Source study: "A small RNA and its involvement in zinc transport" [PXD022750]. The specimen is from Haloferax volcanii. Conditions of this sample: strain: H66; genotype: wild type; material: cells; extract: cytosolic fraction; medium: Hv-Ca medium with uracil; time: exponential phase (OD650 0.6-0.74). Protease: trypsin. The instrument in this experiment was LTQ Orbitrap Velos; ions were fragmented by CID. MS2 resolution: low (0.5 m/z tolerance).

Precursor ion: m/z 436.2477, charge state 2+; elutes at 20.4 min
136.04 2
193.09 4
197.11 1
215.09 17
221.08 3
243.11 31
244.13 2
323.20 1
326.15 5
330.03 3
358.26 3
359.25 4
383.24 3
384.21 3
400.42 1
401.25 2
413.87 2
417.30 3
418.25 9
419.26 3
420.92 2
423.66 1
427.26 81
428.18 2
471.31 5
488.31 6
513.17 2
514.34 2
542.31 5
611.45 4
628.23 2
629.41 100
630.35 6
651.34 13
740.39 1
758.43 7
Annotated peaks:
629.41: y6
427.26: precursor-H2O++
243.11: b2
215.09: a2
758.43: y7
630.35: y6 iso1
471.31: y4
542.31: y5
358.26: y3
330.03: b3
383.24: b4-H2O
244.13: y2
628.23: b6
401.25: b4
740.39: y7-H2O
Proposed sequence: IESALNPK [0.99]
Modified residues: none; Elemental formula: C38H66N10O13; Error: -0.3 ppm; Explained intensity: 79%; Backbone bonds with an ion: 6 of 7; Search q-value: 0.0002; Source protein: Uncharacterized protein (JK351_19775, A0A8T5CJA7); Species: Haloferax volcanii